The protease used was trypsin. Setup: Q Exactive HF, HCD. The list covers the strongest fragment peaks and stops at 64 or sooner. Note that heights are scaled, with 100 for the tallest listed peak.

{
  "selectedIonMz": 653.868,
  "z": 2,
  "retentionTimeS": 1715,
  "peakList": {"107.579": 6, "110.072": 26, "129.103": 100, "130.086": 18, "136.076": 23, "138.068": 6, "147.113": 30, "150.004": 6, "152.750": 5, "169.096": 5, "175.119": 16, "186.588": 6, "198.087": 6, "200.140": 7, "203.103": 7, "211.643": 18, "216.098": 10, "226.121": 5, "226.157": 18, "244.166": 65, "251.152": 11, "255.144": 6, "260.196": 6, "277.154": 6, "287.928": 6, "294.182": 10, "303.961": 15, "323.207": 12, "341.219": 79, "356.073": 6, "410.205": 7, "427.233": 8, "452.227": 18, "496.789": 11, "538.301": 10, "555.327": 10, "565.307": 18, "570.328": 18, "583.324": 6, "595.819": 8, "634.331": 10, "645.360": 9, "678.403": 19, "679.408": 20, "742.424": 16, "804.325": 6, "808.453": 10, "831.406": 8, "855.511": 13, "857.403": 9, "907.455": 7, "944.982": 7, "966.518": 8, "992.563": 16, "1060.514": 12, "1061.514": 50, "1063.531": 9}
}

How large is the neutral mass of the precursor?
The expression (m/z − 1.00728) × 2 evaluates to 1305.721 Da.

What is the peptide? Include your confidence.
NTVHLSWKPPK (prob. 0.99)

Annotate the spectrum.
129.103 → y1-18
341.219 → y3
244.166 → y2
147.113 → y1
110.072 → immonium H
226.157 → y2-18
452.227 → b4
130.086 → y1-17
565.307 → b5
992.563 → y8
742.424 → y6
855.511 → y7
323.207 → y3-18
496.789 → y8^2
251.152 → int(HL)
216.098 → b2
634.331 → b6-18
645.360 → precursor-17^2
966.518 → b8
198.087 → b2-18

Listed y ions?
y1, y2, y3, y6, y7 and y8.

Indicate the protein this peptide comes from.
Titin (Ttn, A2ASS6), residues 17815 to 17825.

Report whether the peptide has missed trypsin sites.
No.